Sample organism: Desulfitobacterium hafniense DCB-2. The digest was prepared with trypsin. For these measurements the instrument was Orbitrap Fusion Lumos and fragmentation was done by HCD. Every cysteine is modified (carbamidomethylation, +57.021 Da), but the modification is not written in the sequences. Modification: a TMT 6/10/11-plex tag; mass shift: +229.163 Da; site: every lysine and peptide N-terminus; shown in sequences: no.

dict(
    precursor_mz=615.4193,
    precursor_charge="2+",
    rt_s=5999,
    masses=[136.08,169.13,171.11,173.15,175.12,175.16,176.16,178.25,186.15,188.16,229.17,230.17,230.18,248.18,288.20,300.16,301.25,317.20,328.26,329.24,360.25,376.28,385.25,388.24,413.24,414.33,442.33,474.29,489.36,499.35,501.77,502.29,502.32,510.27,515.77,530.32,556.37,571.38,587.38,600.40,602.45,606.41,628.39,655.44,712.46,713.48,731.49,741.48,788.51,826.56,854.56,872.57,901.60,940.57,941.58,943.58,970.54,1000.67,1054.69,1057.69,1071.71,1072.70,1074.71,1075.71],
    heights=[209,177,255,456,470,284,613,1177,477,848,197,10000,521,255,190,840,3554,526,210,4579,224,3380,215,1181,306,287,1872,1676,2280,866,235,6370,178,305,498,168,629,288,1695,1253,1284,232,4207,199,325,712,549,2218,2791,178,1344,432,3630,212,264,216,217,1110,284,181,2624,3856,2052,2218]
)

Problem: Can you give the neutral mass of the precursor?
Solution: The calculation (m/z − 1.00728) × 2 returns 1228.824 Da.

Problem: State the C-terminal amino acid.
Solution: Residue: lysine (K).

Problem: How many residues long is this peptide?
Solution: Residue count: 7.

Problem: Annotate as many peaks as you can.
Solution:
- tag ion, 230.17
- b1, 329.24
- b4, 628.39
- y6, 901.60
- a1, 301.25
- y1, 376.28
- y5, 788.51
- y2, 489.36
- b5, 741.48
- b2, 442.33
- b6, 854.56
- y3, 602.45
- a4, 600.40
- b3, 499.35
- internal LGE, 300.16
- y4-H2O, 713.48
- y4, 731.49
- internal LGEI, 413.24
- a2, 414.33
- internal LG, 171.11
- precursor-H2O²⁺, 606.41
- a6, 826.56

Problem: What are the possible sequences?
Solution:
1. VLGEILK, probability 99%

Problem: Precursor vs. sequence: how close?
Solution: A theoretical m/z of 615.4153 puts the error at +6.5 ppm.

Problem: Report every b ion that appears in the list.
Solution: b1, b2, b3, b4, b5 and b6.

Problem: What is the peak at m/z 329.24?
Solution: Assignment for m/z 329.24: b1, i.e. the first residue (V), charge 1+.